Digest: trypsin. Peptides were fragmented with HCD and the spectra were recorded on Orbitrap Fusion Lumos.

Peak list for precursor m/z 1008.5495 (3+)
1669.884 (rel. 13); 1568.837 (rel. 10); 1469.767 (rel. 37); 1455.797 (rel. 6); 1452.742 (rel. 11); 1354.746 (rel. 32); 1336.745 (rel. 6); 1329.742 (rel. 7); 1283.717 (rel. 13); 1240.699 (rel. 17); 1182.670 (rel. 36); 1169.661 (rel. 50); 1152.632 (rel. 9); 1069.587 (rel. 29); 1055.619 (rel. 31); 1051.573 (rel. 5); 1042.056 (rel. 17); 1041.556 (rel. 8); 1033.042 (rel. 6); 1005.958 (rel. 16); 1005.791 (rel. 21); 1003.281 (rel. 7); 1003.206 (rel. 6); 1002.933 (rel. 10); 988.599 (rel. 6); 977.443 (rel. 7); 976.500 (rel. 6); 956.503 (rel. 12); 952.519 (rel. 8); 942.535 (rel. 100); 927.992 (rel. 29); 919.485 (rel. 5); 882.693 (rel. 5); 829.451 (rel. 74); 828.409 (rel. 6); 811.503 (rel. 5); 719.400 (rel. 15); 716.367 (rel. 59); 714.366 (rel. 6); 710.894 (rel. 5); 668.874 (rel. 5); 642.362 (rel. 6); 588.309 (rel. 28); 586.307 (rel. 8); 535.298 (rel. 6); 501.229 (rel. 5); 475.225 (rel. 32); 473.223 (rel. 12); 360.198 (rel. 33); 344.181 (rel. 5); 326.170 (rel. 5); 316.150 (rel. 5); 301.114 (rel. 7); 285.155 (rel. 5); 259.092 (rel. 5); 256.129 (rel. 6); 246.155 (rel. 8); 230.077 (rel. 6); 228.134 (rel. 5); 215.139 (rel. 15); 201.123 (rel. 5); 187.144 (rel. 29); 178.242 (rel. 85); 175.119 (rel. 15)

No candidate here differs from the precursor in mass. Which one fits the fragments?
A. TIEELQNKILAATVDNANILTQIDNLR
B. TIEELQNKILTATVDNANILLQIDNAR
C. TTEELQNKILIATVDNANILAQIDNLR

Candidate B: TIEELQNKILTATVDNANILLQIDNAR.

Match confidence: 99%
Fragment matches: {"175.12": "y1+", "246.16": "y2+", "360.20": "y3+", "475.23": "y4+", "588.31": "y5+", "716.37": "y6+", "829.45": "y7+", "942.54": "y8+", "1055.62": "y9+", "1169.66": "y10+", "1240.70": "y11+", "1469.77": "y13+", "1568.84": "y14+", "215.14": "b2+", "344.18": "b3+", "473.22": "b4+", "586.31": "b5+", "714.37": "b6+", "828.41": "b7+", "956.50": "b8+", "1069.59": "b9+", "535.30": "b9++", "1182.67": "b10+", "1283.72": "b11+", "642.36": "b11++", "1354.75": "b12+", "1455.80": "b13+", "1669.88": "b15+", "927.99": "b17++", "1041.56": "b19++", "1152.63": "y10-NH3+", "1452.74": "y13-NH3+", "326.17": "b3-H2O+", "1051.57": "b9-H2O+", "1336.75": "b12-H2O+", "668.87": "b12-H2O++", "719.40": "b13-H2O++", "919.49": "b17-NH3++", "976.50": "b18-NH3++", "1033.04": "b19-NH3++", "187.14": "a2+", "201.12": "TV internal", "228.13": "NI internal", "230.08": "DN internal", "259.09": "EE internal", "301.11": "DNA internal", "316.15": "TVD internal", "1042.06": "b19++ isotope"}